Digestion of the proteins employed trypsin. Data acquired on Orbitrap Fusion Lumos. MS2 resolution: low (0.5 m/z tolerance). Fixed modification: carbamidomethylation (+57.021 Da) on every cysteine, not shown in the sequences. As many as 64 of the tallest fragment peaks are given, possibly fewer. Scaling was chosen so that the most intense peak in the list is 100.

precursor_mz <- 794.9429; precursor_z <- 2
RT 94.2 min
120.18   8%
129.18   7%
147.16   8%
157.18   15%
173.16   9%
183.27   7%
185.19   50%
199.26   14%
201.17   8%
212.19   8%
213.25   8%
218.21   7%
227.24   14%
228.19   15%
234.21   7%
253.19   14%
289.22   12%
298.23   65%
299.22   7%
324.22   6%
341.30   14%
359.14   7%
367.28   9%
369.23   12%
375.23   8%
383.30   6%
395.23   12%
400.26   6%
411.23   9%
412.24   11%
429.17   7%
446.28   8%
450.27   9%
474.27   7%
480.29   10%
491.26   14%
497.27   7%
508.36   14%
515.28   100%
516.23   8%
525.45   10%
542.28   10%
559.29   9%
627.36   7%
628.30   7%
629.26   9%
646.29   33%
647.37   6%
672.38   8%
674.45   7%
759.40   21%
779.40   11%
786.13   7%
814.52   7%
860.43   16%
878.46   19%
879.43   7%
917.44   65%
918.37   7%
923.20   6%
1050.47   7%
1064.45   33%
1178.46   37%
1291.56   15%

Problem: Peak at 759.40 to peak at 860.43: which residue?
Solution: The residue matching the gap of 101.03 is threonine (T), residue mass 101.05.

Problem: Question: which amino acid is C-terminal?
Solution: Lysine [K].

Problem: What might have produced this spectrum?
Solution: LAILNFGTLMPEAAK
Probability correct: 99%

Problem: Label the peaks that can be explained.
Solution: y5 = 515.28, y9 = 917.44, b3 = 298.23, b2 = 185.19, y11 = 1178.46, y6 = 646.29, y10 = 1064.45, y7 = 759.40, y8 = 860.43, a2 = 157.18, y12 = 1291.56, b5-NH3 = 508.36, y3 = 289.22, b5 = 525.45, b4 = 411.23, y6-NH3 = 629.26, y9-H2O^2+ = 450.27, y2-NH3 = 201.17, immonium F = 120.18, b6 = 672.38, y5 isotope = 516.23, y1 = 147.16, parent-H2O^2+ = 786.13, y1-H2O = 129.18, y9 isotope = 918.37, y2 = 218.21, y6 isotope = 647.37, a4 = 383.30, y4-H2O = 400.26

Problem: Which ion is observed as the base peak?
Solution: m/z 515.28 = y5; the last 5 residues (PEAAK), charge 1+.

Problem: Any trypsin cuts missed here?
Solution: Missed cleavages: none.